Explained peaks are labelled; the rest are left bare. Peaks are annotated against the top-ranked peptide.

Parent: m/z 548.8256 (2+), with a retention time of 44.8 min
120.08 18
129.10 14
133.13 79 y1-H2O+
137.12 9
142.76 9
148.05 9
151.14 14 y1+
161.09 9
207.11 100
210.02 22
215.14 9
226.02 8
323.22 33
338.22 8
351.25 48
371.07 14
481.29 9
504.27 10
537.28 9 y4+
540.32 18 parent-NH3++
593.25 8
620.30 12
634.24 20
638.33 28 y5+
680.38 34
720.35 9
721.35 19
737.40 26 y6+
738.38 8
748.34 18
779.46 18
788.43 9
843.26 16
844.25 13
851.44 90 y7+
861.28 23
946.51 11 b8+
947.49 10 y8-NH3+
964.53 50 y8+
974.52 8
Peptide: K[+4.0251]LNVTEQEK[+4.0251]
Certainty: 0.99
Mass error: -0.8 ppm
Matched intensity: 38%
Protein's organism: Homo sapiens
Order taken from the database: E6-E8

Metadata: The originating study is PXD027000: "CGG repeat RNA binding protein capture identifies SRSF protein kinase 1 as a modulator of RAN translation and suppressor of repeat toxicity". Species: Homo sapiens. The proteins had been digested by trypsin. Instrument and fragmentation method: Orbitrap Fusion, HCD.